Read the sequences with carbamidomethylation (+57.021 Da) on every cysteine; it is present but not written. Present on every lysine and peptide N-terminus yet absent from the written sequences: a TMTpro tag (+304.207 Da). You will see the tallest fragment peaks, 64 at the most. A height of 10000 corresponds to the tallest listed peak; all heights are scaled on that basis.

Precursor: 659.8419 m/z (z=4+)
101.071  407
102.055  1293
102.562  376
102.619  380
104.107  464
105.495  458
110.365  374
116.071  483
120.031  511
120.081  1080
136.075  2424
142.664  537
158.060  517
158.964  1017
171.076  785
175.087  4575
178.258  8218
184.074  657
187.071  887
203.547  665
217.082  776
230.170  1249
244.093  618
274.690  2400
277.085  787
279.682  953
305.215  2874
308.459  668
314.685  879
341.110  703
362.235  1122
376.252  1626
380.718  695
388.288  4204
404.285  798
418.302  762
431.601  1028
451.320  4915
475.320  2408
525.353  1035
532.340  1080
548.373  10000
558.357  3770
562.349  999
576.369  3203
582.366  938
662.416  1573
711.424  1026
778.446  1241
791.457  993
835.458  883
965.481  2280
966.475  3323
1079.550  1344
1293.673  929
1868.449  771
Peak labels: 102.055: immonium E; 136.075: immonium Y; 187.071: internal GE; 217.082: internal DT; 244.093: internal EN; 274.690: y2^2+; 277.085: internal M(+15.99)E; 305.215: intact tag; 362.235: b1; 451.320: y1; 475.320: b2; 548.373: y2; 558.357: b3-18; 576.369: b3; 662.416: y3; 778.446: b4; 791.457: y4; 835.458: b5; 1293.673: b9
ID: GITW(+15.99)GEDTLM(+15.99)EYLENPK
Confidence: very likely, 90%
Runners-up: nothing close
Modified residues: oxidation on W4 and oxidation on M10
Precursor error: +1.8 ppm
Share of listed intensity explained: 47%
Cleavages seen: 10 of 16
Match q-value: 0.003
Source protein: Cytochrome c, somatic (Cycs, P62897)
Location: 57-73
Precursor neutral mass: 2635.338 Da
Order not shown by the fragments: E6-L9, M10-L13

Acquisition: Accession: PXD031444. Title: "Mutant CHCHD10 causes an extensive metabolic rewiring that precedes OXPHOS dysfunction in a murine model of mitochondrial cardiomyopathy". Organism: Mus musculus. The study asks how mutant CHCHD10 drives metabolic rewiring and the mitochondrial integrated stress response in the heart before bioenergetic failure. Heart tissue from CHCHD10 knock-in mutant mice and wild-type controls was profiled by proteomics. Conditions of this sample: material: heart. Digestion protease: trypsin. Peptides were fragmented with HCD and the spectra were recorded on Orbitrap Fusion Lumos.